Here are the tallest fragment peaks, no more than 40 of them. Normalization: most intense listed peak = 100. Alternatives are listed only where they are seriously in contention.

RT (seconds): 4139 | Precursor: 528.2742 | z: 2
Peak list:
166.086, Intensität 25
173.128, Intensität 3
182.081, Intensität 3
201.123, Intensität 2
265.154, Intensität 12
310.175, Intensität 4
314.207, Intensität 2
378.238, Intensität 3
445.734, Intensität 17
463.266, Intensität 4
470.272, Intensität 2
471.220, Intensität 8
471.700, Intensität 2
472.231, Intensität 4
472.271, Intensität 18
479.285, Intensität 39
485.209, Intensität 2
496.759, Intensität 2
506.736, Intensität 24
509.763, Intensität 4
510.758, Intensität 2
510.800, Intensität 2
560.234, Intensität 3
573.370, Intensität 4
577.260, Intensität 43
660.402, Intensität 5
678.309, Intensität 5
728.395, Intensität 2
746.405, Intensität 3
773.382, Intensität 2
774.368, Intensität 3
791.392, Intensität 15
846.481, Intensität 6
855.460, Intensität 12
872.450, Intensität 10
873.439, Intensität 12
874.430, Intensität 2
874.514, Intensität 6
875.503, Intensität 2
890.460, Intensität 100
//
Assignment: IYNGETLVF
Posterior probability: 99%
PTMs: none | Share of listed intensity explained: 65% | Bond coverage: 4 of 8 | Protein: Prenylcysteine oxidase 1 (PCYOX1, Q9UHG3) | Taxon: Homo sapiens
Matched peaks:
  166.086 y1
  265.154 y2
  314.207 int TLV
  378.238 y3
  479.285 y4
  560.234 b5-NH3
  577.260 b5
  678.309 b6
  773.382 b7-H2O
  774.368 b7-NH3
  791.392 b7
  872.450 b8-H2O
  873.439 b8-NH3
  890.460 b8

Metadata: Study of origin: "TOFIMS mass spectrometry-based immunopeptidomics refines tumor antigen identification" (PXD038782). This one is from Homo sapiens. Experimental condition: extract: HLA ligand immunoaffinity purification; method: Orbitrap Fusion Lumos DDA. Peptides analyzed as is, no protease digest. Fragmentation = CID.